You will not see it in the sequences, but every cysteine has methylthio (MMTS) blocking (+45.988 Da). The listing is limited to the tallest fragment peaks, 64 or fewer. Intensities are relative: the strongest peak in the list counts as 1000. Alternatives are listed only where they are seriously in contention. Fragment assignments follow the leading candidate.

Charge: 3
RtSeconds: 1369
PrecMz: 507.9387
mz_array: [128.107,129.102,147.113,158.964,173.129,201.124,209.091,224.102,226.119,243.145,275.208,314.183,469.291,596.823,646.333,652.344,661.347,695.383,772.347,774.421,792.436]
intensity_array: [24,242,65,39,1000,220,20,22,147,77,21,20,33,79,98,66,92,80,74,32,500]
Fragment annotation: 147.11: y1 +K | 275.21: y2 +K | 469.29: y4 +GH | 695.38: y6 +PE | 792.44: y7 +P | 596.82: y11(2+) | 661.35: y12(2+) +E | 201.12: b2 +SL | 129.10: y1-18 | 774.42: y7-18 | 652.34: y12-18(2+) | 173.13: a2 | 243.15: int NK | 314.18: int ANK | 646.33: int PPEGHK
Proposed peptide: SLESANKPPEGHKK - high
Mods: none; Elemental formula: C65H108N20O22; Share of listed intensity explained: 89%; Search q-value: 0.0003; Precursor neutral mass: 1520.794 Da; Residues whose order the peaks leave open: S1-L2, S4-K7, P9-E10, G11-H12

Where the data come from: Taxon: Saccharomyces cerevisiae. Sample conditions: material: whole cell lysate, affinity pulldown eluate; medium: YPD; time: mid-exponential phase. Enzymatic digestion was performed using trypsin. Instrument | Q Exactive.